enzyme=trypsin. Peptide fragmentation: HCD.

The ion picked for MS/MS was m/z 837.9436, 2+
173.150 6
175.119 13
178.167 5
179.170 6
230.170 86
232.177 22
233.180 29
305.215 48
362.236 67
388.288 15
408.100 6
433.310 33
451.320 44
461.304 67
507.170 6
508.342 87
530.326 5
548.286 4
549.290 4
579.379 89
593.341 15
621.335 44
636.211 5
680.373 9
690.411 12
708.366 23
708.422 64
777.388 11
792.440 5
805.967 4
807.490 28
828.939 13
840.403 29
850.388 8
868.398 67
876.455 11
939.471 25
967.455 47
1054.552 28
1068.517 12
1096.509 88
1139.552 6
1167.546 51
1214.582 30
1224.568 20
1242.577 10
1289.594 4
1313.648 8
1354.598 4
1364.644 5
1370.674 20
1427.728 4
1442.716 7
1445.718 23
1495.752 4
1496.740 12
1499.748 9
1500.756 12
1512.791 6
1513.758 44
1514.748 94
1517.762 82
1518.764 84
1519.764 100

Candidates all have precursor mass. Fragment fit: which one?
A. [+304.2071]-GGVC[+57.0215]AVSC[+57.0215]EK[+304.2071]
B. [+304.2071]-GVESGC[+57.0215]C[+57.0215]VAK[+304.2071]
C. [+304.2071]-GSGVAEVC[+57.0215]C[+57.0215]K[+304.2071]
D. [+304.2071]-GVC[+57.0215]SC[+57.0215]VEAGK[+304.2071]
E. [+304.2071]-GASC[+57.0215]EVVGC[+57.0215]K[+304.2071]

D, that is, [+304.2071]-GVC[+57.0215]SC[+57.0215]VEAGK[+304.2071]. The matched b and y ions number 4 for A, 6 for B, 4 for C, 16 for D and 4 for E.

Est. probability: 99%
Peak annotations: 451.320: y1 +K[+304.2071], 508.342: y2 +G, 579.379: y3 +A, 708.422: y4 +E, 807.490: y5 +V, 1054.552: y7 +SC[+57.0215], 1214.582: y8 +C[+57.0215], 1313.648: y9 +V, 362.236: b1 +[+304.2071]-G, 461.304: b2 +V, 621.335: b3 +C[+57.0215], 708.366: b4 +S, 868.398: b5 +C[+57.0215], 1096.509: b7 +VE, 1167.546: b8 +A, 1224.568: b9 +G, 690.411: y4-H2O, 850.388: b5-H2O, 433.310: a2, 593.341: a3, 680.373: a4, 840.403: a5, 1068.517: a7, 1139.552: a8, 828.939: precursor-H2O++, 408.100: int. C[+57.0215]SC[+57.0215], 507.170: int. VC[+57.0215]SC[+57.0215], 305.215: whole tag